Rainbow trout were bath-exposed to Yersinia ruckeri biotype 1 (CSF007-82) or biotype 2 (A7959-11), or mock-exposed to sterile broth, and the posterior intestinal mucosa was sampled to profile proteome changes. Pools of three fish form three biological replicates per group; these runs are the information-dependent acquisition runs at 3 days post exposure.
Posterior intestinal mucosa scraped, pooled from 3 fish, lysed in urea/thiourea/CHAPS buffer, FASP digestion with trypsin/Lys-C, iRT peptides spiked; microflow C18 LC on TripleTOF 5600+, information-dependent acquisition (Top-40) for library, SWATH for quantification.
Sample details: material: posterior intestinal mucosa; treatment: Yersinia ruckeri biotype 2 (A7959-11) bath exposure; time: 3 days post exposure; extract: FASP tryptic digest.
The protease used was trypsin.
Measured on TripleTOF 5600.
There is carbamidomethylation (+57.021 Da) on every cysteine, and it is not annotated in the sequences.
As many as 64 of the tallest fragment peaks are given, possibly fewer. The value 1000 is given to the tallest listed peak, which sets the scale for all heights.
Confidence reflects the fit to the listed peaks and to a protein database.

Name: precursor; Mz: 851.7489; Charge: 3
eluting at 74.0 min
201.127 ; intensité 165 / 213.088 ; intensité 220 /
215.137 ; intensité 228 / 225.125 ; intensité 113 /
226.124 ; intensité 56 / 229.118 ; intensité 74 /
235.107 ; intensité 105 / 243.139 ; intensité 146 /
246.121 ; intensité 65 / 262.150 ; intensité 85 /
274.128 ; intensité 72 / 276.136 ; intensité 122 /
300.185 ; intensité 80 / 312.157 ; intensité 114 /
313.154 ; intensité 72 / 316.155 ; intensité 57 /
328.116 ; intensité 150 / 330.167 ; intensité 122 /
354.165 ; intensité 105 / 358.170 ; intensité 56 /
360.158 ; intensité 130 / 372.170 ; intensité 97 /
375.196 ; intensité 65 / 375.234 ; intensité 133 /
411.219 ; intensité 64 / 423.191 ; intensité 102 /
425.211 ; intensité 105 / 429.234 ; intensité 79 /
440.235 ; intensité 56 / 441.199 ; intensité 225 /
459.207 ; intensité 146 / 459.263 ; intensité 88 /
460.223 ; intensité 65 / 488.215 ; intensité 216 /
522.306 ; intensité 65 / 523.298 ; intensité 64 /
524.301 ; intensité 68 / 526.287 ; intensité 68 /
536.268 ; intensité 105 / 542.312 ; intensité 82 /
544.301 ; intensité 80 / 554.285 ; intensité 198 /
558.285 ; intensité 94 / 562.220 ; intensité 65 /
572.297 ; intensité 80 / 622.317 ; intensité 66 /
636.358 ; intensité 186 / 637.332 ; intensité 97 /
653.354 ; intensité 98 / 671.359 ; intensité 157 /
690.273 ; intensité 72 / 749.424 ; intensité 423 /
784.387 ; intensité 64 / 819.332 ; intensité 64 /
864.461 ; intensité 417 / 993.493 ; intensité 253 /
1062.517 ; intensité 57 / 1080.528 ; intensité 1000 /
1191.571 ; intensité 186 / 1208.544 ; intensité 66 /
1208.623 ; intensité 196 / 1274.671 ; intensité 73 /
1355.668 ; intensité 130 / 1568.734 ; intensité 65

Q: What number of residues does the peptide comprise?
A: Number of residues: 22.

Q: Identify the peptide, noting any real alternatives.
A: EIESLVISDPDFQSEDLNFLSR
Estimated confidence: high

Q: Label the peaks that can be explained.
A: {"213.088": "internal-DP", "215.137": "a2", "225.125": "b2-H2O", "229.118": "internal-DL", "243.139": "b2", "262.150": "y2", "276.136": "internal-FQ", "312.157": "internal-IES-H2O", "328.116": "internal-DPD", "330.167": "internal-IES", "354.165": "b3-H2O", "372.170": "b3", "375.234": "y3", "429.234": "internal-ESLV", "441.199": "b4-H2O", "459.207": "b4", "488.215": "internal-PDFQ", "522.306": "y4", "554.285": "b5-H2O", "572.297": "b5", "636.358": "y5", "653.354": "b6-H2O", "671.359": "b6", "749.424": "y6", "784.387": "y13^2", "864.461": "y7", "993.493": "y8", "1062.517": "y9-H2O", "1080.528": "y9", "1191.571": "y10-NH3", "1355.668": "y11"}

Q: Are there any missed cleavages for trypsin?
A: None were missed.

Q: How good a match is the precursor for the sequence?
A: Calculated m/z 851.7500 implies an error of -1.3 ppm.